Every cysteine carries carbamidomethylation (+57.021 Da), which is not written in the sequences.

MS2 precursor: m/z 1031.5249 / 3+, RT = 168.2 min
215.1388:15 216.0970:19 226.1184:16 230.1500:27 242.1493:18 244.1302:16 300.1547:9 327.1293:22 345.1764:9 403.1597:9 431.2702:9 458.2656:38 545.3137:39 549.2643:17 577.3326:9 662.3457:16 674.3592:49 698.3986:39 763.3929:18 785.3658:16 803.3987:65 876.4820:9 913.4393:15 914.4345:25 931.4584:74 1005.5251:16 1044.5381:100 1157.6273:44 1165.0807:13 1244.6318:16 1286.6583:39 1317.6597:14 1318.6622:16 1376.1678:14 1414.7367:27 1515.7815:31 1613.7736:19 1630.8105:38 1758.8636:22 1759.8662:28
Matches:
1. LTKDFSALESQLQDTQELLQEENRQK selected as M+1 [good, 90%]
PTMs: none
Elemental formula: C131H215N37O49
Matched intensity: 81%
Bonds covered: 17 of 25
From protein: Myosin-9 (MYH9, P35579)
Residues: 1299-1324
Marked peaks:
215.1388	b2
216.0970	internal SQ
230.1500	internal TK
242.1493	internal QL
244.1302	internal KD
345.1764	internal TKD
431.2702	y3
458.2656	b4
545.3137	y4
674.3592	y5
763.3929	b7
803.3987	y6
876.4820	b8
913.4393	y7-H2O
914.4345	y7-NH3
931.4584	y7
1005.5251	b9
1044.5381	y8
1157.6273	y9
1165.0807	y19^2+
1286.6583	y10
1317.6597	y22^2+
1414.7367	y11
1515.7815	y12
1613.7736	y13-NH3
1630.8105	y13
1758.8636	y14
1759.8662	y14 isotope

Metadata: Derived from Homo sapiens. Sample conditions: material: colon mucosa biopsy; clinical group: rheumatoid arthritis, gastrointestinal healthy; method: label-free LC-MS/MS, Q Exactive Plus, positive DDA. Digested with trypsin. Fragmentation method: HCD.